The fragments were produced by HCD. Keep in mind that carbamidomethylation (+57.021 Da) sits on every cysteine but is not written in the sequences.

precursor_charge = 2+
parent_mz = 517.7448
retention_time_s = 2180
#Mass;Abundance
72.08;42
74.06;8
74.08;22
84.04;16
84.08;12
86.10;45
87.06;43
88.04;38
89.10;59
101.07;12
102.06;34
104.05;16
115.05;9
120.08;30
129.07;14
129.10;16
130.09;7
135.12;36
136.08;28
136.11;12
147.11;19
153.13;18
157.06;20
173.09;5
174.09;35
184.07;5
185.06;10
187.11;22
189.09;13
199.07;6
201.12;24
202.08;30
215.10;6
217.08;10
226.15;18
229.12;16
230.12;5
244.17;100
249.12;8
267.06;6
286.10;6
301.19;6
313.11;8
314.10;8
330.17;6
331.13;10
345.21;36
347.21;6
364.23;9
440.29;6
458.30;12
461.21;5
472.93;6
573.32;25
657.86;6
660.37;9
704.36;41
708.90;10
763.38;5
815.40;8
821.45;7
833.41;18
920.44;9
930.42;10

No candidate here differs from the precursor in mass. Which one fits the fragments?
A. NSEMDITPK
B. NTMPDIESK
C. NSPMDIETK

The answer is NSEMDITPK, option A. Count the b and y ions that match: 10 for A, 2 for B and 4 for C.

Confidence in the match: secure, 99%
What each peak is:
m/z 147.11: y(1)
m/z 244.17: y(2)
m/z 345.21: y(3)
m/z 458.30: y(4)
m/z 573.32: y(5)
m/z 704.36: y(6)
m/z 833.41: y(7)
m/z 920.44: y(8)
m/z 202.08: b(2)
m/z 331.13: b(3)
m/z 129.10: y(1)-H2O
m/z 130.09: y(1)-NH3
m/z 226.15: y(2)-H2O
m/z 440.29: y(4)-H2O
m/z 815.40: y(7)-H2O
m/z 184.07: b(2)-H2O
m/z 185.06: b(2)-NH3
m/z 313.11: b(3)-H2O
m/z 314.10: b(3)-NH3
m/z 87.06: a(1)
m/z 174.09: a(2)
m/z 189.09: int. SE-CO
m/z 199.07: int. SE-H2O
m/z 201.12: int. DI-CO
m/z 217.08: int. SE
m/z 229.12: int. DI
m/z 330.17: int. DIT
m/z 461.21: int. MDIT
m/z 74.06: immonium T
m/z 84.04: immonium E-H2O
m/z 84.08: immonium K-NH3
m/z 86.10: immonium L/I
m/z 88.04: immonium D
m/z 102.06: immonium E
m/z 104.05: immonium M